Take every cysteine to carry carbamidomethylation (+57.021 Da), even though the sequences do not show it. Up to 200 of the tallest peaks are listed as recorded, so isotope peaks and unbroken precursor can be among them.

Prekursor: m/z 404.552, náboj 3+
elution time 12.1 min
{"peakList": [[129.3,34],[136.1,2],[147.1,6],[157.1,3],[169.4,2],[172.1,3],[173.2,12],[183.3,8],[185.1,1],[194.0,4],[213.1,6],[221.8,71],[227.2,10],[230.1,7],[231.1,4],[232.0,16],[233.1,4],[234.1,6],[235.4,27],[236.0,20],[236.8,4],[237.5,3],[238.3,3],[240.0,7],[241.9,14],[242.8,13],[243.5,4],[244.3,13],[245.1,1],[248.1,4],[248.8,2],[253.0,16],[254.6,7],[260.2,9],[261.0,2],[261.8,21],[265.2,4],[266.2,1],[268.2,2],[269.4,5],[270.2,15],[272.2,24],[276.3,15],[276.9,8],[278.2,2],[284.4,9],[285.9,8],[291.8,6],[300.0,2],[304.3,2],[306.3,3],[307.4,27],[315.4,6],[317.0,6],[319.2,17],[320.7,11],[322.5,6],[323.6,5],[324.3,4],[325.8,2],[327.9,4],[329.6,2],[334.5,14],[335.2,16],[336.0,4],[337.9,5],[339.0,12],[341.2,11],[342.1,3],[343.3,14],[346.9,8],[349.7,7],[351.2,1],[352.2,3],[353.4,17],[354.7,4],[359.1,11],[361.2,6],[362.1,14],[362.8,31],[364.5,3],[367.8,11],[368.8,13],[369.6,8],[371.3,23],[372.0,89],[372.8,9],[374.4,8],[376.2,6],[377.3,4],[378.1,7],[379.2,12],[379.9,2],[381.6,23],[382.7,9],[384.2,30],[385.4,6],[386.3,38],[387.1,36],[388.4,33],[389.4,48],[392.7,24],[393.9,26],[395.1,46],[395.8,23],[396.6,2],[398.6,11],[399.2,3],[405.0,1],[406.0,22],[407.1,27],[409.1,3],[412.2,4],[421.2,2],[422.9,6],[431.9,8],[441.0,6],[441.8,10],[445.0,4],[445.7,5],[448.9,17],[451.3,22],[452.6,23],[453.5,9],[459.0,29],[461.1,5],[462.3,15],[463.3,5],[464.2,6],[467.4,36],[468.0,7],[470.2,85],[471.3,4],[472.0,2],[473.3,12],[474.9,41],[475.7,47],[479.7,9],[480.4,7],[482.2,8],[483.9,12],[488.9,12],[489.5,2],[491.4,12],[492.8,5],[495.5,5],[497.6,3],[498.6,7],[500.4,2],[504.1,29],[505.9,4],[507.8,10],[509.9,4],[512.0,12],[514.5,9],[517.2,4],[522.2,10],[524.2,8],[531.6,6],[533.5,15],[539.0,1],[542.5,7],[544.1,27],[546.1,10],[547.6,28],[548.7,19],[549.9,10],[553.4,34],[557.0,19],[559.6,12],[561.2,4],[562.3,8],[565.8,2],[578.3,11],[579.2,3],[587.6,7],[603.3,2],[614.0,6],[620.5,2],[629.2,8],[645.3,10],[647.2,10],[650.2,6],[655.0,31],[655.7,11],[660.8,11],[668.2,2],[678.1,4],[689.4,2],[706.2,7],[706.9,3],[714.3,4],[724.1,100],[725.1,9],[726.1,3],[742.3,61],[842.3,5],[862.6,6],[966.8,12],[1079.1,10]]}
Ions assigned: 147.1 is y1; 284.4 is b6 2+; 372.0 is y6 2+; 399.2 is b4; 407.1 is y7 2+ or b8-H2O 2+; 470.2 is b5; 471.3 is b5 isotope; 533.5 is b10 2+; 544.1 is y4; 557.0 is y10 2+; 645.3 is y5; 742.3 is y6
Possible sequences:
* VKNGAPTYYAK	95%
Modified residues: none; Elemental formula: C56H86N14O16; Monoisotopic mass: 1210.6346 Da; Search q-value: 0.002; Observed mass: 1210.634 Da; Residues the ladder does not order: K2-G4, Y8-A10

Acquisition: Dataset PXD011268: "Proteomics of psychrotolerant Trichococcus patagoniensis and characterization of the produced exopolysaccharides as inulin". Organism(s): Trichococcus patagoniensis. Sample details: strain: DSM 18806T; material: cells; treatment: growth at 30 °C; extract: French press lysate, in-gel tryptic digest; fraction: gel slice c. The enzyme used for digestion was trypsin. Instrument used: LTQ Orbitrap. Fragmentation used: CID. Expect fragment mass errors of up to 0.5 m/z.